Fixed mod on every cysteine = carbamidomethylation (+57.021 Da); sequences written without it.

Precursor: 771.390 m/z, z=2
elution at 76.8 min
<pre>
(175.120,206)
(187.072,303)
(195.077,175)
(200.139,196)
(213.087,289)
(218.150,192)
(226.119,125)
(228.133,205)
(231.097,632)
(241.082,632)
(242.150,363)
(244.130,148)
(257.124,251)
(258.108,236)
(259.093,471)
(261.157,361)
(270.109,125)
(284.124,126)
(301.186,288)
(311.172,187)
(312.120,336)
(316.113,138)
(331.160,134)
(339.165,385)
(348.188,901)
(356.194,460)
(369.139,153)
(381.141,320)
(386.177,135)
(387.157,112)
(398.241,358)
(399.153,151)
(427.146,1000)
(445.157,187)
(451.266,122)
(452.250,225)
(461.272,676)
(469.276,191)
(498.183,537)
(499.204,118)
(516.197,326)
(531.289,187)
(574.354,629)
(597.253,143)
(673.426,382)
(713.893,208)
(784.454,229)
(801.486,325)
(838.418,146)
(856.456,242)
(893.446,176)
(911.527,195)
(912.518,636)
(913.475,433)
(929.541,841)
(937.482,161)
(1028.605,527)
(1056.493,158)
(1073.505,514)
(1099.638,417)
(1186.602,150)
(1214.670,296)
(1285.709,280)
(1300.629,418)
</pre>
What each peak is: {"y1 +R": 175.120, "y4 +ENL": 531.289, "y7 +PLD": 856.456, "y8 +G": 913.475, "y9 +C": 1073.505, "y10 +L": 1186.602, "y11 +N": 1300.629, "b2 +LQ": 242.150, "b3 +N": 356.194, "b4 +L": 469.276, "y9-NH3": 1056.493, "b3-NH3": 339.165, "b4-H2O": 451.266, "b4-NH3": 452.250}
Top hit: LQNLCGPLDENLR
Confidence in the match: 99%
Could also be: n/a
Modifications: only the fixed ones; Monoisotopic mass: 1540.7668 Da; Cleavages seen: 7 of 12; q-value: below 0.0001; Protein match: PhoH-like protein (phoL, Q1LR88); Location: 18-30; Neutral mass: 1540.765 Da

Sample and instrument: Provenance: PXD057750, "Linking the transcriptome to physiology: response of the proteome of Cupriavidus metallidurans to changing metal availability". The sample under study is from Cupriavidus metallidurans CH34. Experimental condition: medium: Tris-buffered mineral salt medium with sodium gluconate. Digestion protease: trypsin. MS/MS on Orbitrap Exploris 480, fragmentation by HCD.